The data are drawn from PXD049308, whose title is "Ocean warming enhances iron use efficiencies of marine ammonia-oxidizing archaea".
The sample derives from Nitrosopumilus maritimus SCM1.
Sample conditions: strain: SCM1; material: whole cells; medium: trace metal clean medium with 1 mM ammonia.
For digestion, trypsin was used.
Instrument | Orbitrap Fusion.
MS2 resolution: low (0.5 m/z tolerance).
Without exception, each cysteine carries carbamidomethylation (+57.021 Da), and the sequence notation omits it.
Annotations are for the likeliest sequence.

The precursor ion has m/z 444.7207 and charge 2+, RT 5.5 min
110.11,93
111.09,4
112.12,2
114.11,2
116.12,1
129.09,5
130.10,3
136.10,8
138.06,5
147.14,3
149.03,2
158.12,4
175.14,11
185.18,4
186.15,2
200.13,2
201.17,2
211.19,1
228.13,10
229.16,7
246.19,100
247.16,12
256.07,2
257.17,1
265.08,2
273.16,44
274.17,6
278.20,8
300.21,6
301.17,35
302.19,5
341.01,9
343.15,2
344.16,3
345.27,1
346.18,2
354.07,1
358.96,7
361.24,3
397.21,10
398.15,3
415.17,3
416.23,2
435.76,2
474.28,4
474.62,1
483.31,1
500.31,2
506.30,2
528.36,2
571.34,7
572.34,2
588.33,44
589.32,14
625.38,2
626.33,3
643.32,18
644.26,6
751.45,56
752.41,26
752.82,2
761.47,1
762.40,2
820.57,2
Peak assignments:
imm. Y 136.10
y1-NH3 158.12
y1 175.14
y2-H2O 228.13
y2 246.19
a2 273.16
b2 301.17
y3-H2O 343.15
y3-NH3 344.16
y3 361.24
b3-H2O 397.21
b3 415.17
y4 474.28
b4 528.36
y5-NH3 571.34
y5-NH3 13C 572.34
y5 588.33
y5 13C 589.32
b5-H2O 625.38
b5-NH3 626.33
b5 643.32
b5 13C 644.26
y6 751.45
y6 13C 752.41
Suggested sequence: HYNIDAR
Est. probability: 0.99
Other candidates: none
Modifications: none | Formula: C38H57N13O12 | Matched intensity: 66% | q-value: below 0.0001 | Measured neutral mass: 887.427 Da